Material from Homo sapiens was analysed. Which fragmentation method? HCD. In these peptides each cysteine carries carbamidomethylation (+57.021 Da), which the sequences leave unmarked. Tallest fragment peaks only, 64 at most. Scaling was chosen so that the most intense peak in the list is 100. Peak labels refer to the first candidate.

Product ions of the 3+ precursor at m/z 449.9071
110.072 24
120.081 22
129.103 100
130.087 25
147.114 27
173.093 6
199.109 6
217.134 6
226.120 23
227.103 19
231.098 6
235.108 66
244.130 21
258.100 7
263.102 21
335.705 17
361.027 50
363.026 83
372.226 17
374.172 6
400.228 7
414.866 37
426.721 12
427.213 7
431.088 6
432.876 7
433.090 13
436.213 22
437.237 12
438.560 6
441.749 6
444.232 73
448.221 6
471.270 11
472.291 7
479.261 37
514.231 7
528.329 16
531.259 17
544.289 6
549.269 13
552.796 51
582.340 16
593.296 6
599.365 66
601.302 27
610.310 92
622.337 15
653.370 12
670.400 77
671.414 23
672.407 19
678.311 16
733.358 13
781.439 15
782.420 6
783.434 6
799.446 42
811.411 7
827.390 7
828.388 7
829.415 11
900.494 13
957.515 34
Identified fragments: 147.11 -> y1 +K; 372.23 -> y3 +PQ; 528.33 -> y4 +R; 599.37 -> y5 +A; 670.40 -> y6 +A; 335.71 -> y6^2+; 799.45 -> y7 +E; 400.23 -> y7^2+; 900.49 -> y8 +T; 957.52 -> y9 +G; 479.26 -> y9^2+; 552.80 -> y10^2+ +F; 610.31 -> y11^2+ +D; 244.13 -> b2 +KD; 448.22 -> b4 +FG; 549.27 -> b5 +T; 678.31 -> b6 +E; 601.30 -> b11^2+; 129.10 -> y1-H2O; 130.09 -> y1-NH3; 582.34 -> y5-NH3; 653.37 -> y6-NH3; 781.44 -> y7-H2O; 782.42 -> y7-NH3; 441.75 -> y8-H2O^2+; 226.12 -> b2-H2O; 227.10 -> b2-NH3; 374.17 -> b3-NH3; 531.26 -> b5-H2O; 444.23 -> precursor-NH3^3+; 231.10 -> internal TE; 235.11 -> internal DF-CO; 263.10 -> internal DF; 120.08 -> imm(F)
Candidate: KDFGTEAARPQK (confident, 99%)
Mods: none
Monoisotopic mass: 1346.6943 Da
Share of listed intensity explained: 69%
From protein: Sclerostin (SOST, Q9BQB4)
Organism: Homo sapiens